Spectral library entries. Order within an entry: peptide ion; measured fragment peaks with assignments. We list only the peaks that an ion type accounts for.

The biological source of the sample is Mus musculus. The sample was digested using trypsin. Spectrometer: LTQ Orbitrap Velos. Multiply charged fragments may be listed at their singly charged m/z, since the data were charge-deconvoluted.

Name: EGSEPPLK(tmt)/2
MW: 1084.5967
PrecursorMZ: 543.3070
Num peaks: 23
102.055 15 a1
159.077 1 a2
167.119 2 int(PP-CO)
169.061 14 b2-H2O
183.149 6 int(PL-CO)
187.072 6 b2
189.087 2 int(SE-CO)
195.113 2 int(PP)
199.072 9 int(SE-H2O)
199.108 3 int(EP-CO)
209.093 2 int(EP-H2O)
211.144 3 int(PL)
217.083 7 int(SE)
227.104 5 int(EP)
230.170 12 tag ion
256.094 12 b3-H2O
274.104 7 b3
308.198 1 int(PPL)
376.277 36 y1
489.360 22 y2
586.414 100 y3
683.467 67 y4
794.499 2 y5-H2O
Chance of being right: 0.99